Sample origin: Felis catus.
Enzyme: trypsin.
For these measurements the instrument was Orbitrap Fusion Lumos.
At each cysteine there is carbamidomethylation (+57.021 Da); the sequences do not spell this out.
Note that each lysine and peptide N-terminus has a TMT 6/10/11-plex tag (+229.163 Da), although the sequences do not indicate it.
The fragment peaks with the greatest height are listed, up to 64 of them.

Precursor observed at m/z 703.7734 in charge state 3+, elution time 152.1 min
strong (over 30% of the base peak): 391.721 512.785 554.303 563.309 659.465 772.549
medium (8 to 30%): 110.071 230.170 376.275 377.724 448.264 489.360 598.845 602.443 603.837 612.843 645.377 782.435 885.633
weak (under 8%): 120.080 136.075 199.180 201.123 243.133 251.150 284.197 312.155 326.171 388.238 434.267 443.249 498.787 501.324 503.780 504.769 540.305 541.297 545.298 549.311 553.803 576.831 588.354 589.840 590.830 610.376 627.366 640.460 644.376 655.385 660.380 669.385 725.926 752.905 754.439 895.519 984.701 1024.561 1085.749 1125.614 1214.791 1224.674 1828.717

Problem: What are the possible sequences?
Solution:
  SALSGHLETVILGLLK (confidence 99%)

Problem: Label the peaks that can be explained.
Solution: immonium H at 110.071, internal-LS at 201.123, cleaved tag at 230.170, internal-LE at 243.133, internal-HL at 251.150, internal-ILG at 284.197, y(1)+ at 376.275, b(2)+ at 388.238, b(6)++ at 391.721, internal-LETV at 443.249, b(7)++ at 448.264, y(2)+ at 489.360, b(3)+ at 501.324, b(8)-H2O++ at 503.780, b(8)++ at 512.785, b(9)-H2O++ at 554.303, b(9)++ at 563.309, b(4)+ at 588.354, y(3)+ at 602.443, b(10)-H2O++ at 603.837, b(10)++ at 612.843, b(5)-H2O+ at 627.366, b(5)+ at 645.377, y(4)+ at 659.465, b(11)-H2O++ at 660.380, b(11)++ at 669.385, b(12)++ at 725.926, b(13)++ at 754.439, y(5)+ at 772.549, b(6)+ at 782.435, y(6)+ at 885.633, b(7)+ at 895.519, y(7)+ at 984.701, b(8)+ at 1024.561, y(8)+ at 1085.749, b(9)+ at 1125.614, y(9)+ at 1214.791, b(10)+ at 1224.674

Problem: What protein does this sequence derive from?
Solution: Annexin (ANXA2, A0ABI8A2I2), residues 117 to 132.

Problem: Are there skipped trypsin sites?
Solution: There are none.

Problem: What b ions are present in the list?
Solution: b2, b3, b4, b5, b6, b7, b8, b9, b10, b11, b12 and b13.

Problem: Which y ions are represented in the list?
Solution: y1, y2, y3, y4, y5, y6, y7, y8 and y9.